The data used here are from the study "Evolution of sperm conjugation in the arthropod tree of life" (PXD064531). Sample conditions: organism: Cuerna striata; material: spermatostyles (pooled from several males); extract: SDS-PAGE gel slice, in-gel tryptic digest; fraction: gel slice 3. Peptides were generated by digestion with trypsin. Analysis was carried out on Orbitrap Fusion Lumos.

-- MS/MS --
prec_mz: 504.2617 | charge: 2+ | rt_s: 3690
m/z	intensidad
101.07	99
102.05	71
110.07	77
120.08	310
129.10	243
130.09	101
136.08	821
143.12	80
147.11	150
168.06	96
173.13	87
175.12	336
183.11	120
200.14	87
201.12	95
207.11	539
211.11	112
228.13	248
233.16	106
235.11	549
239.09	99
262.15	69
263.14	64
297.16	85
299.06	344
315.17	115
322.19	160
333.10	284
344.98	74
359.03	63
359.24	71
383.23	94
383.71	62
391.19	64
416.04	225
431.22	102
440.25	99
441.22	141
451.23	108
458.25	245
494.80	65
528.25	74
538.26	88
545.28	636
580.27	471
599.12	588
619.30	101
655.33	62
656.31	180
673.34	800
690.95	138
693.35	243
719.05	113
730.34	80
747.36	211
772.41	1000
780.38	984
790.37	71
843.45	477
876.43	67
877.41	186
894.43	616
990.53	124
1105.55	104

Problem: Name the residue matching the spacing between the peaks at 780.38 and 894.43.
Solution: The residue mass of asparagine (N) is 114.04, which matches the gap of 114.05.

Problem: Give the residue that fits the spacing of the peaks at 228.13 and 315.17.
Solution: Taking the difference yields 87.04, in agreement with serine (S), residue mass 87.03.

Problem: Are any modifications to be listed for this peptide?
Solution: No, none to report.

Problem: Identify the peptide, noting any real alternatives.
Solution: LNSLEEFR
Conf.: 99%

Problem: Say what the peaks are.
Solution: 102.05 immonium E, 120.08 immonium F, 175.12 y1, 200.14 a2, 211.11 b2-NH3, 228.13 b2, 297.16 b3-H2O, 315.17 b3, 322.19 y2, 451.23 y3, 580.27 y4, 693.35 y5, 780.38 y6, 877.41 y7-NH3, 894.43 y7

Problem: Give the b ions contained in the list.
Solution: b2 and b3.

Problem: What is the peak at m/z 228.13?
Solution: m/z 228.13 is identified as b2, representing the first 2 residues (LN), charge 1+.

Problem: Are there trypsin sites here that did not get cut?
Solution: No, none.

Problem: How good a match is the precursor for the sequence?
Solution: The calculated m/z equals 504.2615; accordingly, the error equals +0.5 ppm.